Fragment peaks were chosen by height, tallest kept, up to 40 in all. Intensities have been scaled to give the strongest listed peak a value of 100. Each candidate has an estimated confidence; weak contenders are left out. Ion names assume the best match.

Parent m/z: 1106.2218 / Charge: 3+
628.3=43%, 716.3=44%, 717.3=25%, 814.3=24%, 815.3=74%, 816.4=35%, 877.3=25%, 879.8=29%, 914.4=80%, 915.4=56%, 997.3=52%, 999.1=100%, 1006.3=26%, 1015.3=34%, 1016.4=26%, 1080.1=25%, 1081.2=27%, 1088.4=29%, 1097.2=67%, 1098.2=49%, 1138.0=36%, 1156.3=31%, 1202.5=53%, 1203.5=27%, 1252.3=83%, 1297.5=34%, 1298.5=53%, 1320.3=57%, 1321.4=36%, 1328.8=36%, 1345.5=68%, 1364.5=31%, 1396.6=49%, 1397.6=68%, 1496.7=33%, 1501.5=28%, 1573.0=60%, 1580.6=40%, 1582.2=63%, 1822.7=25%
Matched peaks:
y6	628.3
y13 2+	879.8
y16 2+	999.1
y19 2+	1156.3
y22 2+	1328.8
y23 2+	1364.5
b6	877.3
b7	1006.3
b17 2+	1138.0
b18 2+	1202.5
b19 2+	1252.3
b20 2+	1345.5
y7 or y20 3+	814.3
Best candidate: [TMT6plex]-SSWASEEEANPAATK[TMT6plex]QEEVWPALGDR [fairly confident, 90%]
Mods: a TMT 6/10/11-plex tag on the N-terminus and a TMT 6/10/11-plex tag on K15 | Monoisotopic mass: 3315.6413 Da | Precursor error: +0.7 ppm | Share of listed intensity explained: 33% | Bond coverage: 10 of 25 | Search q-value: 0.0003 | Stretches of unproven order: S1-W3, S5-E6, E8-N10, P11-A13, T14-E17, P21-R26

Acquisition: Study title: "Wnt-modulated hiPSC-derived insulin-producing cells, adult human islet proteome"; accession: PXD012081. Sample species: Homo sapiens. Recorded for this sample: run type: fraction series; material: hiPSC-derived pancreatic endocrine cells and adult pancreatic islets (mixed in TMT pool); extract: basic pH reversed-phase peptide fraction. Digestion was done with trypsin. Run on Orbitrap Fusion, fragmented with CID. Expect fragment mass errors of up to 0.5 m/z.